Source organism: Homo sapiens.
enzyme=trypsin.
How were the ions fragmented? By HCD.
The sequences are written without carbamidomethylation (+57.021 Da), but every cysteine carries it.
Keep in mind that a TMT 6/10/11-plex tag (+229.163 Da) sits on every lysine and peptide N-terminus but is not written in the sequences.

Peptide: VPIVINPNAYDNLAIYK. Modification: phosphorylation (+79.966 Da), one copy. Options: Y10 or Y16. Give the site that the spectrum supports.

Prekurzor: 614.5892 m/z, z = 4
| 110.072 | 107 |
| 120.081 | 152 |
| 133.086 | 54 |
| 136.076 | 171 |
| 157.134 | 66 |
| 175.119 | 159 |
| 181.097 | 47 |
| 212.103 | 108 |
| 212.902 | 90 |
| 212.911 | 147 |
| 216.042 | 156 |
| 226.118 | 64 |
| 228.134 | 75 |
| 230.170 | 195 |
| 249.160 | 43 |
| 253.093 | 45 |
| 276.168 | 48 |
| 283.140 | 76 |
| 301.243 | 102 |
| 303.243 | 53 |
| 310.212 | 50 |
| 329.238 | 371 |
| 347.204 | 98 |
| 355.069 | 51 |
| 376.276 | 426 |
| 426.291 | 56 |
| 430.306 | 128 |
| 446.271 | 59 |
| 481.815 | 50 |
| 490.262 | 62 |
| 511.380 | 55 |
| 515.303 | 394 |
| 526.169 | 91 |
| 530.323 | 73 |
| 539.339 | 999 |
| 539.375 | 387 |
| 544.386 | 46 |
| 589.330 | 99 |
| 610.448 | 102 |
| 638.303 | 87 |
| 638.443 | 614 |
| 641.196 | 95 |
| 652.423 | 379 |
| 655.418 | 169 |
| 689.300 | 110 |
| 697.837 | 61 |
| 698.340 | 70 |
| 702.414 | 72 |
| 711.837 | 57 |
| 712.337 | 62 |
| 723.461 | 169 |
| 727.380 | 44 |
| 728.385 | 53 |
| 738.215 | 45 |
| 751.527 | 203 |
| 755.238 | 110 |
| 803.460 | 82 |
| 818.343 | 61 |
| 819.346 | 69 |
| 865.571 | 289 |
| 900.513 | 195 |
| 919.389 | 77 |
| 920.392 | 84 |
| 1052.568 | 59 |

Localized to Y10: VPIVINPNAY(ph)DNLAIYK. The fragment evidence, y2+ at 539.339, y3+ at 652.423 and y4+ at 723.461, agrees with Y10 but not with Y16.

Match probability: 99%
Identified fragments:
- y1+, 376.276
- y2+, 539.339
- y3+, 652.423
- y4+, 723.461
- b1+, 329.238
- b2+, 426.291
- b3+, 539.375
- b4+, 638.443
- b5+, 751.527
- b6+, 865.571
- a1+, 301.243
- a3+, 511.380
- a4+, 610.448
- internal-NP, 212.103
- internal-IN, 228.134
- internal-PNA, 283.140
- internal-PIV, 310.212
- internal-PNAY(ph), 526.169
- internal-PNAY(ph)D, 641.196
- internal-PNAY(ph)DN, 755.238
- imm(Y), 136.076
- imm(Y(ph)), 216.042
- tag ion, 230.170